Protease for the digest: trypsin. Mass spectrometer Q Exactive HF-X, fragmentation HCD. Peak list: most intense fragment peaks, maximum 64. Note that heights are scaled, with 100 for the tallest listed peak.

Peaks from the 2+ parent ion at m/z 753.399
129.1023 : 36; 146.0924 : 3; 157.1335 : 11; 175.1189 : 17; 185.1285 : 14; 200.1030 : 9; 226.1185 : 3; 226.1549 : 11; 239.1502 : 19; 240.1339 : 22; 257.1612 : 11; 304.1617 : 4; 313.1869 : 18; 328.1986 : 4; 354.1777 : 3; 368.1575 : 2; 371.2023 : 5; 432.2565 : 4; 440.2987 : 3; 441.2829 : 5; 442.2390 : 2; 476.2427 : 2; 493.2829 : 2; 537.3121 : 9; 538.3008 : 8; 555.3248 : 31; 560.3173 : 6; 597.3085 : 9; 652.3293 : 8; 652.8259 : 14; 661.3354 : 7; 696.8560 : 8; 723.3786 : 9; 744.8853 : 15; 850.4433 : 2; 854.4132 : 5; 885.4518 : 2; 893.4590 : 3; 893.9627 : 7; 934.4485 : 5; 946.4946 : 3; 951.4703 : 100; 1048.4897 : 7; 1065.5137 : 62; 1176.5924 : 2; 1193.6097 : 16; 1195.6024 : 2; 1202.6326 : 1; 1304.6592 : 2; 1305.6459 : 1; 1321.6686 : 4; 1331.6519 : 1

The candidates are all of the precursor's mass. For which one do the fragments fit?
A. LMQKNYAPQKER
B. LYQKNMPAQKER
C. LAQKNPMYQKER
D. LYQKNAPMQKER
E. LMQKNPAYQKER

C (LAQKNPMYQKER).

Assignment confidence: 99%
Peaks accounted for:
* 157.1335 = a2
* 175.1189 = y1
* 185.1285 = b2
* 200.1030 = internal AQ
* 257.1612 = internal QK
* 304.1617 = y2
* 313.1869 = b3
* 328.1986 = internal AQK
* 371.2023 = internal QKN
* 432.2565 = y3
* 441.2829 = b4
* 442.2390 = internal AQKN
* 476.2427 = y7(2+)
* 537.3121 = b5-H2O
* 538.3008 = b5-NH3
* 555.3248 = b5
* 560.3173 = y4
* 597.3085 = y9(2+)
* 652.3293 = y10-H2O(2+)
* 652.8259 = y10-NH3(2+)
* 661.3354 = y10(2+)
* 696.8560 = y11(2+)
* 723.3786 = y5
* 744.8853 = p-NH3(2+)
* 854.4132 = y6
* 934.4485 = y7-NH3
* 951.4703 = y7
* 1048.4897 = y8-NH3
* 1065.5137 = y8
* 1176.5924 = y9-NH3
* 1193.6097 = y9
* 1202.6326 = b10
* 1321.6686 = y10